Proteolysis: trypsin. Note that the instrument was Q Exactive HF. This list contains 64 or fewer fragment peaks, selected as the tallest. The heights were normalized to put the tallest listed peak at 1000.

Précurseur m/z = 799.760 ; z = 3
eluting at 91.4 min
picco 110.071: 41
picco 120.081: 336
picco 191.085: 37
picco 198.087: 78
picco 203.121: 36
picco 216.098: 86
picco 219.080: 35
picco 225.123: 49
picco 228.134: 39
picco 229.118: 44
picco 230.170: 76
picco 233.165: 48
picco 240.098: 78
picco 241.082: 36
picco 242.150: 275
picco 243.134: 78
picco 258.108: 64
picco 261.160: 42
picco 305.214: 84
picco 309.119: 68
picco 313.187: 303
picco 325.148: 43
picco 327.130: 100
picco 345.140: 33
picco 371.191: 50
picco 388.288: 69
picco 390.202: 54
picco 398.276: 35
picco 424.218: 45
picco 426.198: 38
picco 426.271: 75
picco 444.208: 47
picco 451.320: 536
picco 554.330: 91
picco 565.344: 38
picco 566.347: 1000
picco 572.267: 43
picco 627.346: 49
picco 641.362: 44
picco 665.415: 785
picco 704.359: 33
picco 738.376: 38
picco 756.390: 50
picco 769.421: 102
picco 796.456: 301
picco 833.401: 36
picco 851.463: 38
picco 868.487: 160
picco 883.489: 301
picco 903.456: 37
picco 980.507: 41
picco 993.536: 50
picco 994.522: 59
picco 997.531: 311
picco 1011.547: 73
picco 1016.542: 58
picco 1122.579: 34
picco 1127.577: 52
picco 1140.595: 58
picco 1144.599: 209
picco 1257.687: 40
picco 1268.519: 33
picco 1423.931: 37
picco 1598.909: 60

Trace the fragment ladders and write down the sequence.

Given a precursor m/z of 799.760 and a charge of 3+, the neutral mass equals 2396.258 Da.

y ions: C-terminus first, starting mass water plus a proton (19.018):
y1 451.320: +432.302 = K(+304.21)
y2 566.347: +115.027 = D
y3 665.415: +99.068 = V
y4 796.456: +131.041 = M
y5 883.489: +87.033 = S
y6 1011.547: +128.058 = Q
y7 1140.595: +129.048 = E
Mass difference, last y ion to MH+: 1256.67 = unidentified residues

Series: b; read from: N-terminus; start: a proton (1.007):
b2 242.150: +241.143 = perhaps L/I + Q (order unknown)
b3 313.187: +71.037 = A
b4 426.271: +113.084 = L/I
b5 554.330: +128.059 = Q
b6 641.362: +87.032 = S
b7 769.421: +128.059 = Q
b8 868.487: +99.066 = V
b9 997.531: +129.044 = E
b10 1144.599: +147.068 = F
b11 1257.687: +113.088 = L/I

What the steps support is [241.143 Da]ALQSQVEFLEQSMVDK[+304.2071]; they leave the rest open. Leu and Ile weigh the same, so both are written L.

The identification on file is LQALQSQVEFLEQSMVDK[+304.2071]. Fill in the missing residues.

- LQ: calculated 241.143, observed 241.143
Peptide mass: 2396.258 Da (calculated).

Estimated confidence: very high
Fragment assignments: {"120.08": "Imm-F", "191.09": "internal-SM-CO", "198.09": "internal-QS-H2O", "216.10": "internal-QS", "219.08": "internal-SM", "225.12": "b(2)-NH3", "228.13": "internal-QV", "229.12": "internal-VE", "233.17": "internal-FL-CO", "240.10": "internal-EQ-H2O", "242.15": "b(2)", "243.13": "internal-LE", "258.11": "internal-EQ", "261.16": "internal-FL", "305.21": "whole tag", "313.19": "b(3)", "327.13": "internal-EQS-H2O", "345.14": "internal-EQS", "371.19": "internal-LEQ", "390.20": "internal-EFL", "398.28": "a(4)", "426.27": "b(4)", "444.21": "internal-SQVE", "451.32": "y(1)", "554.33": "b(5)", "566.35": "y(2)", "627.35": "y(8) 2+", "641.36": "b(6)", "665.42": "y(3)", "756.39": "y(10)-H2O 2+", "769.42": "b(7)", "796.46": "y(4)", "851.46": "b(8)-NH3", "868.49": "b(8)", "883.49": "y(5)", "980.51": "b(9)-NH3", "993.54": "y(6)-H2O", "994.52": "y(6)-NH3", "997.53": "b(9)", "1011.55": "y(6)", "1122.58": "y(7)-H2O", "1127.58": "b(10)-NH3", "1140.60": "y(7)", "1144.60": "b(10)", "1257.69": "b(11)"}